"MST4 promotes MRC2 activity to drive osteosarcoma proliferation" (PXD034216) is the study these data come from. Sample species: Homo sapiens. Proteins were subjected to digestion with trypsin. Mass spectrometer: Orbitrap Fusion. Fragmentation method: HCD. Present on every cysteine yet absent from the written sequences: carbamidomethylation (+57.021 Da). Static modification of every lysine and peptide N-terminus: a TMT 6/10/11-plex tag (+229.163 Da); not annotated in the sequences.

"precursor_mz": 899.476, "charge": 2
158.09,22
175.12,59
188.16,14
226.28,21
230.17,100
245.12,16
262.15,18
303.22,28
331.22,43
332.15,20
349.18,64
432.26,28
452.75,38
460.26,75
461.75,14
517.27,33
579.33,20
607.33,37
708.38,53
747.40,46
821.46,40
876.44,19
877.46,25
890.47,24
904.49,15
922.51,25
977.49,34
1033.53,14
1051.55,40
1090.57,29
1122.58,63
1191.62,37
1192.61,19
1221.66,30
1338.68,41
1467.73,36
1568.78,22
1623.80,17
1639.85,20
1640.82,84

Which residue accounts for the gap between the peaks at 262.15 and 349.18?
A difference of 87.03 is observed; it matches serine (S), residue mass 87.03.

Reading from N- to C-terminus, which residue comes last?
Arginine (R)

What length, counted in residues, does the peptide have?
Its length is 14 residues.

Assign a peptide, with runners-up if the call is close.
TEFTLTEAVVESSR, 99%

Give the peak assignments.
158.09: y1-NH3 | 175.12: y1 | 230.17: tag ion | 245.12: y2-NH3 | 262.15: y2 | 303.22: a1 | 331.22: b1 | 332.15: y3-NH3 | 349.18: y3 | 432.26: a2 | 460.26: b2 | 579.33: a3 | 607.33: b3 | 708.38: b4 | 747.40: y7 | 821.46: b5 | 876.44: y8 | 890.47: precursor-H2O++ | 904.49: b6-H2O | 922.51: b6 | 977.49: y9 | 1051.55: b7 | 1090.57: y10 | 1122.58: b8 | 1191.62: y11 | 1221.66: b9 | 1338.68: y12 | 1467.73: y13

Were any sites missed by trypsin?
None present.

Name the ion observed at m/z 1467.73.
The annotation at m/z 1467.73 is y13, which stands for the last 13 residues (EFTLTEAVVESSR), charge 1+.

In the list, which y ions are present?
y1, y2, y3, y7, y8, y9, y10, y11, y12 and y13.